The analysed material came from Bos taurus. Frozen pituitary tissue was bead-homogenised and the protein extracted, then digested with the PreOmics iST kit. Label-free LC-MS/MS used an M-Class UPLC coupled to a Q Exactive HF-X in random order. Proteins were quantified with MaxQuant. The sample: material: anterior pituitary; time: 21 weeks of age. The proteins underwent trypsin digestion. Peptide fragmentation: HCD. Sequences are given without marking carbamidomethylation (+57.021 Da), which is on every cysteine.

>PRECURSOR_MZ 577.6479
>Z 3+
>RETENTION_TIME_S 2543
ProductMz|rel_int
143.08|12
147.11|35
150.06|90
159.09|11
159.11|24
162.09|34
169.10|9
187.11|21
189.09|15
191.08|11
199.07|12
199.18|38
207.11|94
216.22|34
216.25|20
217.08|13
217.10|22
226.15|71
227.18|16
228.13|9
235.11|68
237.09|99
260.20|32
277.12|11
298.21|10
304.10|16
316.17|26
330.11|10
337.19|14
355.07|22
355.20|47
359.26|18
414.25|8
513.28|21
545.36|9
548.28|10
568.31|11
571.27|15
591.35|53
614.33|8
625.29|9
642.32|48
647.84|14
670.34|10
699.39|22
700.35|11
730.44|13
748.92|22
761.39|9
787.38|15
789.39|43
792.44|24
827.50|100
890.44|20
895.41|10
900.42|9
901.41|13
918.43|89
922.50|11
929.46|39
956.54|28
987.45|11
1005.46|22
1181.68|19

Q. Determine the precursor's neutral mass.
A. 1729.922 Da [(m/z − 1.00728) × 3].

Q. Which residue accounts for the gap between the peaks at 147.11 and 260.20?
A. Gap 113.09: leucine or isoleucine (L/I), residue mass 113.08.

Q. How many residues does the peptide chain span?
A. Length: 16 residues.

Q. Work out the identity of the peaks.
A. 827.50 -> y8, 207.11 -> a2, 235.11 -> b2, 591.35 -> y11++, 355.20 -> int. EPK, 147.11 -> y1, 260.20 -> y2, 956.54 -> y9, 316.17 -> b3-H2O, 792.44 -> y15++, 748.92 -> y14++, 217.10 -> b2-H2O, 699.39 -> y13++, 1181.68 -> y11, 359.26 -> y3, 337.19 -> int. EPK-H2O, 730.44 -> y7, 545.36 -> y5, 414.25 -> y8++

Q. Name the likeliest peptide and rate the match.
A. FSVSEPKEPGQSVVIK, near certain, 99%

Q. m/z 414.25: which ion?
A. The signal at m/z 414.25 corresponds to y8++, namely the last 8 residues (PGQSVVIK), charge 2+.

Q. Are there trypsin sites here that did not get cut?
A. 1: after K7.

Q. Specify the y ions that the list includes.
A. y1, y2, y3, y5, y7, y8, y9, y11, y13, y14 and y15.

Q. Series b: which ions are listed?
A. b2.